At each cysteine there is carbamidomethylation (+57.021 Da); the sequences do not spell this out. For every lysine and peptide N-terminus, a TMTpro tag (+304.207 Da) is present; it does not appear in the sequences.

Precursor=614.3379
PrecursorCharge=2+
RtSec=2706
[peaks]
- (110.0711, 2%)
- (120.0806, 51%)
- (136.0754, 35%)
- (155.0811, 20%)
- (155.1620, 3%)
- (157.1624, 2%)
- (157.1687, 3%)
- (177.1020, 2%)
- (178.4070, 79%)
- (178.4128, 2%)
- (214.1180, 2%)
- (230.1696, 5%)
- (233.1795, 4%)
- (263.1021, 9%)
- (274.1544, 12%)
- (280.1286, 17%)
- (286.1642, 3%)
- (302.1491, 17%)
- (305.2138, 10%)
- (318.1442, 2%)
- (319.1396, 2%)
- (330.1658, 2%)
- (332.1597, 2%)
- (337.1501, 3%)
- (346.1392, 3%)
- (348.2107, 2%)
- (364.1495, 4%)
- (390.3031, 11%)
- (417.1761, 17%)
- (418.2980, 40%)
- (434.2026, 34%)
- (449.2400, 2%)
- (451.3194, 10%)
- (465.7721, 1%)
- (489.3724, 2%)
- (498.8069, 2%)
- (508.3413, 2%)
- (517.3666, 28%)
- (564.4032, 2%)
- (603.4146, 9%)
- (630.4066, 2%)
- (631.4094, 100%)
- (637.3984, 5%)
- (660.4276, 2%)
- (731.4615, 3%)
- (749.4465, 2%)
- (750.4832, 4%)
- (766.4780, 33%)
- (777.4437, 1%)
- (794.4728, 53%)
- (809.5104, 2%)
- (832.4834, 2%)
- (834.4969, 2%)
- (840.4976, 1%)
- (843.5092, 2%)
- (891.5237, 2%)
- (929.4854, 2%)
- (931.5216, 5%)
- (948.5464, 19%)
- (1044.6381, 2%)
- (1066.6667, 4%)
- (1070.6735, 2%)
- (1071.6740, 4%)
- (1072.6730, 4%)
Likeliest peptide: LVNYPGFN (near certain)
Mods: only the fixed ones; Elemental formula: C52[13C]7H87N11[15N]2O15; Theoretical neutral mass: 1226.6620 Da; Precursor error: -0.6 ppm; Share of listed intensity explained: 73%; Bond coverage: 6 of 7; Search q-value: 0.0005; Protein: Zinc finger CCHC domain-containing protein 8 (ZCCHC8, Q6NZY4); Residues: 364-371; Precursor neutral mass: 1226.661 Da; Cleavage: one end was not made by the enzyme; Residues the ladder does not order: F7-N8
What each peak is:
120.0806: immonium F
136.0754: immonium Y
155.0811: PG internal
214.1180: VN internal
263.1021: y2-NH3
280.1286: y2
302.1491: PGF internal
305.2138: whole tag
318.1442: YPG internal
319.1396: y3-H2O
337.1501: y3
390.3031: a1
417.1761: y4-NH3
418.2980: b1
434.2026: y4
489.3724: a2
517.3666: b2
603.4146: a3
631.4094: b3
766.4780: a4
777.4437: b4-NH3
794.4728: b4
891.5237: b5
931.5216: b6-NH3
948.5464: b6

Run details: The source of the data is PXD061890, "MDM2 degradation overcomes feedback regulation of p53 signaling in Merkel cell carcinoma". Sample species: Homo sapiens. Cells lysed in 8 M urea/EPPS, reduced (TCEP), alkylated (iodoacetamide), methanol-chloroform precipitated, trypsin digested, TMT labelled and fractionated; analysed on Orbitrap Fusion Lumos. Enzyme: trypsin. Acquisition: HCD on Orbitrap Fusion Lumos.